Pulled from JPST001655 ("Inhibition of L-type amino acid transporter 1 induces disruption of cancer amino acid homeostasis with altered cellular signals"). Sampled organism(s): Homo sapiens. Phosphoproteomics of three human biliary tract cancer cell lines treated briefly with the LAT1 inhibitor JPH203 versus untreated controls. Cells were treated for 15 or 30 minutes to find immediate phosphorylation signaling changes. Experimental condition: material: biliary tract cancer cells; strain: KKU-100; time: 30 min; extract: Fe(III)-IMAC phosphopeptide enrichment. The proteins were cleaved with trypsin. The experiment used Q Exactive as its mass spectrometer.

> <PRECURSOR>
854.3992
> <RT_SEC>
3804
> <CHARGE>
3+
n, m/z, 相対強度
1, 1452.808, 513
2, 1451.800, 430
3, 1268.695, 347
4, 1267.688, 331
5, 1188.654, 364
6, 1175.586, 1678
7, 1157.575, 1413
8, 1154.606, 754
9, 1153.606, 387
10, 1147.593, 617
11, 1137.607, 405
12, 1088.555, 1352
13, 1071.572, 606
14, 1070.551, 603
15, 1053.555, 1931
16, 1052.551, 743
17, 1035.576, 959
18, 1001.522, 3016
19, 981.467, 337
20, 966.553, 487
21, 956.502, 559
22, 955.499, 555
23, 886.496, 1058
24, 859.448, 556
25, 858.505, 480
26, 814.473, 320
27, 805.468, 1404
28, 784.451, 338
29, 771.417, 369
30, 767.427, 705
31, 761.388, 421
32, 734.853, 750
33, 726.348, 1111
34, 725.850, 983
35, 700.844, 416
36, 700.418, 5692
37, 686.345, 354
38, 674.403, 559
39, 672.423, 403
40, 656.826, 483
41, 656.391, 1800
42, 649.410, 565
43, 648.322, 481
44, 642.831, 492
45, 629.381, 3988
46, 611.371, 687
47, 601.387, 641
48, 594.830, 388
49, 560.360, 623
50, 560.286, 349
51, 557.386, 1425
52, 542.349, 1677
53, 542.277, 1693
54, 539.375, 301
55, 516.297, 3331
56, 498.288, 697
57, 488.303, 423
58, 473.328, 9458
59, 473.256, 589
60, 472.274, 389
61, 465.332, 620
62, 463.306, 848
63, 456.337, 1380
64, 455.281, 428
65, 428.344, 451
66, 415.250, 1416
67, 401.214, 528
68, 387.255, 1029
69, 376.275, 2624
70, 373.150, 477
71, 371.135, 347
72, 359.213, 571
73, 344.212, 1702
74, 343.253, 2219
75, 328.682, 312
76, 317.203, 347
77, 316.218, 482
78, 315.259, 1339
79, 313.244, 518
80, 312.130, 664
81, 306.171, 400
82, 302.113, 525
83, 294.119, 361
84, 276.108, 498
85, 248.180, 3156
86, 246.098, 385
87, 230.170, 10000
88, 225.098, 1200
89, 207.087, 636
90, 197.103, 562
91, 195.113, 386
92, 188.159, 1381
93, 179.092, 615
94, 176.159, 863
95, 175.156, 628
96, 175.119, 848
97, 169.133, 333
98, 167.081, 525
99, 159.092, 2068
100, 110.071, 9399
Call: (+229.16)-NATLAWDSSHSS(+79.97)IQNS(+79.97)PK(+229.16) [45%]; else (+229.16)-NATLAWDSSHS(+79.97)SIQNS(+79.97)PK(+229.16) [45%]
Neutral mass: 2560.176 Da
Peaks accounted for for the first candidate: y1 at 376.275 | y2 at 473.328 | b1 at 344.212 | b2 at 415.250 | b3 at 516.297 | b4 at 629.381 | b5 at 700.418 | b6 at 886.496 | b7 at 1001.522 | b8 at 1088.555 | b9 at 1175.586 | b10++ at 656.826 | y3-H3PO4 at 542.349 | y4-H3PO4 at 656.391 | y5-H3PO4 at 784.451 | b3-H2O at 498.288 | b4-H2O at 611.371 | b8-H2O at 1070.551 | b9-H2O at 1157.575 | b12-H3PO4++ at 734.853 | a1 at 316.218 | a2 at 387.255 | a3 at 488.303 | a4 at 601.387 | a5 at 672.423 | a6 at 858.505 | a9 at 1147.593 | internal-SH-CO at 197.103 | internal-SH-H2O at 207.087 | internal-SH at 225.098 | internal-SSH-H2O at 294.119 | internal-WD at 302.113 | internal-SSH at 312.130 | internal-AWD at 373.150 | immonium H at 110.071 | immonium W at 159.092 | intact tag at 230.170